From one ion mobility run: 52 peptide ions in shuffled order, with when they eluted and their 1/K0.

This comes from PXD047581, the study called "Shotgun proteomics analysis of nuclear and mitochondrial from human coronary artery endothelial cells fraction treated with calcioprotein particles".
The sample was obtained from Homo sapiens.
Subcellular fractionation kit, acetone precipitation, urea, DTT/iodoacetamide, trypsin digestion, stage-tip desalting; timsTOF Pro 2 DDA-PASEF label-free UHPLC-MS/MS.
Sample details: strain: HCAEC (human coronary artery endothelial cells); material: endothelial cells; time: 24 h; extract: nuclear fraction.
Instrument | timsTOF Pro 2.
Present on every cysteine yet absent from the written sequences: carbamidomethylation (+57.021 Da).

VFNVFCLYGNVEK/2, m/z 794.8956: 45.5 min, 1/K0 1.049
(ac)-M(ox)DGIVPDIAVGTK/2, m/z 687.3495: 40.9 min, 1/K0 0.991
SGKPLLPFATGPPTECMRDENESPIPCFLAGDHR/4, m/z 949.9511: 43.8 min, 1/K0 1.115
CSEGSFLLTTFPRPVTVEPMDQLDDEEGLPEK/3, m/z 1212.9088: 51.8 min, 1/K0 1.178
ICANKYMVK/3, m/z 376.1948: 11.2 min, 1/K0 0.689
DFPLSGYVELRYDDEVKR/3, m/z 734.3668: 39.1 min, 1/K0 0.957
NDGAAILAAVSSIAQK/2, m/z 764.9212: 44.9 min, 1/K0 1.032
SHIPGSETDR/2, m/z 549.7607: 8.5 min, 1/K0 0.848
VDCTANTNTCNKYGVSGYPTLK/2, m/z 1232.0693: 21.2 min, 1/K0 1.259
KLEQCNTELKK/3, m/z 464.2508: 7.7 min, 1/K0 0.730
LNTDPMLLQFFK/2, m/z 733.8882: 49.9 min, 1/K0 1.008
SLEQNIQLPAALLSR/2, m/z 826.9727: 44.8 min, 1/K0 1.078
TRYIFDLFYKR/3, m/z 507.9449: 35.5 min, 1/K0 0.792
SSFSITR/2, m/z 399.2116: 14.0 min, 1/K0 0.757
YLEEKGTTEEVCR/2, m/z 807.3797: 11.3 min, 1/K0 1.052
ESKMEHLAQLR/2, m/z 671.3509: 12.5 min, 1/K0 0.976
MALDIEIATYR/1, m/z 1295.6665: 39.2 min, 1/K0 1.544
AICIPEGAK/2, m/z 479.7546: 17.0 min, 1/K0 0.779
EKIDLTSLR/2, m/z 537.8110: 21.2 min, 1/K0 0.866
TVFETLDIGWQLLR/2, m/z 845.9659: 52.3 min, 1/K0 1.074
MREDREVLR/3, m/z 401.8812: 8.3 min, 1/K0 0.720
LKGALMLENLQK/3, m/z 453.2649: 25.6 min, 1/K0 0.759
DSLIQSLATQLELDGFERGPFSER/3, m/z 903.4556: 52.7 min, 1/K0 1.050
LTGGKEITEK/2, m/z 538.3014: 8.0 min, 1/K0 0.879
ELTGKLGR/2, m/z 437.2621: 8.9 min, 1/K0 0.798
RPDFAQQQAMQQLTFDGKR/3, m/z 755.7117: 24.8 min, 1/K0 0.975
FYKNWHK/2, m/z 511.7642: 8.3 min, 1/K0 0.843
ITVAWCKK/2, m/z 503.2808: 13.8 min, 1/K0 0.853
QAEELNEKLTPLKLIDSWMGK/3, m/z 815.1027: 47.9 min, 1/K0 1.041
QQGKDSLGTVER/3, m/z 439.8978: 20.4 min, 1/K0 0.805
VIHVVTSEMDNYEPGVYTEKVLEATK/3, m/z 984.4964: 39.0 min, 1/K0 1.085
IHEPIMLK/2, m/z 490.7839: 17.4 min, 1/K0 0.857
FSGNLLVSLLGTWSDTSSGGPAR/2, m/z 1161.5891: 53.0 min, 1/K0 1.276
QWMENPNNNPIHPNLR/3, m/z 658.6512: 25.2 min, 1/K0 0.914
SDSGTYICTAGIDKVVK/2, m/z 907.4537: 26.6 min, 1/K0 1.129
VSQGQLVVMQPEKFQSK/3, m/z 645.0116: 24.8 min, 1/K0 0.898
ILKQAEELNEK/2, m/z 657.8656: 11.6 min, 1/K0 0.955
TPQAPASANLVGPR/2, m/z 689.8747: 19.1 min, 1/K0 0.955
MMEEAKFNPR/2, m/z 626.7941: 13.7 min, 1/K0 0.941
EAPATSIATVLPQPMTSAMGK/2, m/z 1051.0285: 43.3 min, 1/K0 1.197
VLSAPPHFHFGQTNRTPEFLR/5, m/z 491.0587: 30.4 min, 1/K0 0.879
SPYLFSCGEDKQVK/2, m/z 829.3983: 18.9 min, 1/K0 1.119
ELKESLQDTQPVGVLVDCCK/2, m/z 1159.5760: 31.7 min, 1/K0 1.257
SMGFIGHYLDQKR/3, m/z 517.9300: 24.4 min, 1/K0 0.794
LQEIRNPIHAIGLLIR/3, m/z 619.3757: 40.0 min, 1/K0 0.876
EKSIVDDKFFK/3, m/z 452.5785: 20.0 min, 1/K0 0.771
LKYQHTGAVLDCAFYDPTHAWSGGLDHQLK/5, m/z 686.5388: 35.9 min, 1/K0 0.965
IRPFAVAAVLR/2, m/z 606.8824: 32.0 min, 1/K0 0.946
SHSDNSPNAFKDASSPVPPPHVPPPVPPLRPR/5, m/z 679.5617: 29.7 min, 1/K0 0.991
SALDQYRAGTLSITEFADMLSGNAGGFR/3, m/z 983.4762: 51.8 min, 1/K0 1.030
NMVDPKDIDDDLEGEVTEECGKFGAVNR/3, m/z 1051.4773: 39.3 min, 1/K0 1.055
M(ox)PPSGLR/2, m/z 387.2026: 14.6 min, 1/K0 0.737